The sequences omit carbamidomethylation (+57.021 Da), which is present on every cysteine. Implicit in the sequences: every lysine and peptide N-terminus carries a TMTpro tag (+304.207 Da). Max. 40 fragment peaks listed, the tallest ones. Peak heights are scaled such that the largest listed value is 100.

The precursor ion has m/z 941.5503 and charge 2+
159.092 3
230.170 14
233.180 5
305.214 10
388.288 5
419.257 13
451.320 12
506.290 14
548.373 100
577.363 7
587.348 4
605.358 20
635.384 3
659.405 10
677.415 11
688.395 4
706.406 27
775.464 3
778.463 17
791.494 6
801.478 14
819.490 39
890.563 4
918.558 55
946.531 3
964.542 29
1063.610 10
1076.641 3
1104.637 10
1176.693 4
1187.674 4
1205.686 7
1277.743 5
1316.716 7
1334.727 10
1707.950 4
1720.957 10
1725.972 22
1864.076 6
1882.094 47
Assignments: 548.373 y(2) | 918.558 b(6) | 1882.094 precursor | 819.490 b(5) | 964.542 y(5) | 706.406 b(4) | 605.358 b(3) | 778.463 y(4) | 801.478 b(5)-H2O | 506.290 b(2) | 419.257 b(1) | 451.320 y(1) | 677.415 y(3) | 1104.637 b(7) | 1334.727 b(9) | 305.214 tag ion | 659.405 y(3)-H2O | 1063.610 y(6) | 1205.686 b(8) | 577.363 a(3) | 1316.716 b(9)-H2O | 791.494 a(5) | 1277.743 y(8) | 688.395 b(4)-H2O | 890.563 a(6) | 1176.693 y(7) | 1187.674 b(8)-H2O | 587.348 b(3)-H2O | 1076.641 a(7) | 946.531 y(5)-H2O | 159.092 immonium W
Assignment: NSVTLVWTEPK 0.99
Calculated monoisotopic mass: 1881.0857 Da | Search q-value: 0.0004 | Taxon: Python bivittatus | Precursor neutral mass: 1881.086 Da

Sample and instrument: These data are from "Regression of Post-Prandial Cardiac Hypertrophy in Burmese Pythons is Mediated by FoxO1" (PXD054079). Species: Python bivittatus. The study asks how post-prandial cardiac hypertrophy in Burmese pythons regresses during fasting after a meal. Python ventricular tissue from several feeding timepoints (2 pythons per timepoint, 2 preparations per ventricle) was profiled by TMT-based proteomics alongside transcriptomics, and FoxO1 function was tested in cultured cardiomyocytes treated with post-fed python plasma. Conditions of this sample: material: heart ventricle tissue; mixed: pooled feeding timepoints (TMT multiplex). Protein cleavage by trypsin. Tandem mass spectra were obtained on Q Exactive HF-X. Where isotope peaks gave a fragment's charge, it was converted to its singly charged m/z.